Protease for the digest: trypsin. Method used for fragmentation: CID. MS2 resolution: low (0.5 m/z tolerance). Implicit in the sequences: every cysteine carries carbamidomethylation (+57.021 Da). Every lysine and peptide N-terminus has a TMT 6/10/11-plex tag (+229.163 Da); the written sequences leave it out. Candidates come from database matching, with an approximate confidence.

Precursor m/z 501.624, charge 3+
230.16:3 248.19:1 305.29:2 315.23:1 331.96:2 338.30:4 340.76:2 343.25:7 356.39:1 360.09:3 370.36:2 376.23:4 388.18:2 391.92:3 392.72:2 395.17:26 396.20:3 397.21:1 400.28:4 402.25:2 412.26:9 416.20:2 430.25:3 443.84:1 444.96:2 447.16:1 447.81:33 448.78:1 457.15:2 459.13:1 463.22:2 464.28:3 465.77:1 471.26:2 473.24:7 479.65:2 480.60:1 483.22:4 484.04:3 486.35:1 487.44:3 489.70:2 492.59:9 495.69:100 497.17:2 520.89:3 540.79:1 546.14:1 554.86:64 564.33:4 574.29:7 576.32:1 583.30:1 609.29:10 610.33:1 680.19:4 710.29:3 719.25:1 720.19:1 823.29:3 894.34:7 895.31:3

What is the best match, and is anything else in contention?
* LGYFLALTGYR, probability 0.99

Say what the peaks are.
y5++ (305.29), y2+ (338.30), y6++ (340.76), b1+ (343.25), y3+ (395.17), y3+ isotope (396.20), b2+ (400.28), b5++ (412.26), b6++ (447.81), precursor-H2O+++ (495.69), b8++ (554.86), y5+ (609.29), y5+ isotope (610.33), y6+ (680.19), b4+ (710.29)

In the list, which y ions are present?
y2, y3, y5 and y6.

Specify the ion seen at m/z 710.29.
m/z 710.29 corresponds to b4+, i.e. the first 4 residues (LGYF), charge 1+.

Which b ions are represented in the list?
b1, b2, b4, b5, b6 and b8.

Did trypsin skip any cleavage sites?
The peptide contains none.